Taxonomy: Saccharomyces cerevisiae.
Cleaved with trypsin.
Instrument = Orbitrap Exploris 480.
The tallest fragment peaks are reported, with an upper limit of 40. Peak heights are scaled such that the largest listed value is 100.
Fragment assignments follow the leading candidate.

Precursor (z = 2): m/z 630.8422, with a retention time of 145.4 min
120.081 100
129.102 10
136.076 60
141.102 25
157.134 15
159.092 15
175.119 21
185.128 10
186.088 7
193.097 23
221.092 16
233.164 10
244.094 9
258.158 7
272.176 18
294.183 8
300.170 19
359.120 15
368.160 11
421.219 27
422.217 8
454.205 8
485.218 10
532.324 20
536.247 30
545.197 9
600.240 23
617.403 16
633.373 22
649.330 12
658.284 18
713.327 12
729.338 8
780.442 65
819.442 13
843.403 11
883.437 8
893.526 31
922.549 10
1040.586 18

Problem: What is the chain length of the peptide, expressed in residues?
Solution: 10 residues.

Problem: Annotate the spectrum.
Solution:
y1+ 175.119
y4+ 532.324
y5+ 633.373
y6+ 780.442
y7+ 893.526
y8+ 1040.586
b2+ 221.092
b3+ 368.160
a2+ 193.097
imm F 120.081
imm Y 136.076

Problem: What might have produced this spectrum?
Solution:
* GYFLFTPFIR, 0.99

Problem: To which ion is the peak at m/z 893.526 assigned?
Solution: Ion: y7+. m/z: 893.526. Corresponds to the last 7 residues (LFTPFIR), charge 1+.

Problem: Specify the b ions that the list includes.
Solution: b2 and b3.

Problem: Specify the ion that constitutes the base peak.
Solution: mz=120.081; ion=imm F; description=the immonium ion of phenylalanine